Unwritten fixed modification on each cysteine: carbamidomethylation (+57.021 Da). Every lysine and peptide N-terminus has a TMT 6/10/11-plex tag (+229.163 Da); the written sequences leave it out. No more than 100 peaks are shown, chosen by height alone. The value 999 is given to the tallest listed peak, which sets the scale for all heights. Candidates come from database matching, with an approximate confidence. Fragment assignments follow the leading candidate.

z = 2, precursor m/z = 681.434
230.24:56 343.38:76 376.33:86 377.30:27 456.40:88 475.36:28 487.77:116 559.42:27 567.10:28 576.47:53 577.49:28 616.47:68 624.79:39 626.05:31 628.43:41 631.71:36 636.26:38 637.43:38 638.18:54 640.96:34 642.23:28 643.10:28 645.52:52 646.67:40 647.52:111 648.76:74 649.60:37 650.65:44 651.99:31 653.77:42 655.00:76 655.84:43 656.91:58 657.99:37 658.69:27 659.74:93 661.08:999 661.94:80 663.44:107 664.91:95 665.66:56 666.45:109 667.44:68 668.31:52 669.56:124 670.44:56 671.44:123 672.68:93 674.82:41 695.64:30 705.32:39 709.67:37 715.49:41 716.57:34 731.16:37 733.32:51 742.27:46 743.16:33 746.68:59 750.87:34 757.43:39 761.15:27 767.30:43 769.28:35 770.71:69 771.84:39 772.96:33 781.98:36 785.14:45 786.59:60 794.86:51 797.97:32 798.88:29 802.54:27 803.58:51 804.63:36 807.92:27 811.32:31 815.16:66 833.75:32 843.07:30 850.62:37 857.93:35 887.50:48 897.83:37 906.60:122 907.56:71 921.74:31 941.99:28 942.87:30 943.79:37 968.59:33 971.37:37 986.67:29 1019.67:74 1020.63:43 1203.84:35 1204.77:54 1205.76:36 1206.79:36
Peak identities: b1 at 343.38, y1 at 376.33, y1 M+1 at 377.30, b2 at 456.40, y2 at 475.36, y3-NH3 at 559.42, y3 at 576.47, b3 at 616.47, y4 at 647.52, b4 at 715.49, y5 at 746.68, b5 at 786.59, y6 at 906.60, y6 M+1 at 907.56, b7 at 986.67, y7 at 1019.67, y7 M+1 at 1020.63
Shortlist:
- LICVATVK, 0.90
Monoisotopic mass: 1360.8518 Da; Protein: Lethal(3)malignant brain tumor-like protein 2 (L3MBTL2, Q969R5); Protein's organism: Homo sapiens; Measured neutral mass: 1360.853 Da; Order taken from the database: none

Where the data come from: The sample derives from Homo sapiens. The enzyme used for digestion was trypsin. Instrument = Orbitrap Fusion; fragmentation = CID. MS2 resolution: low (0.5 m/z tolerance).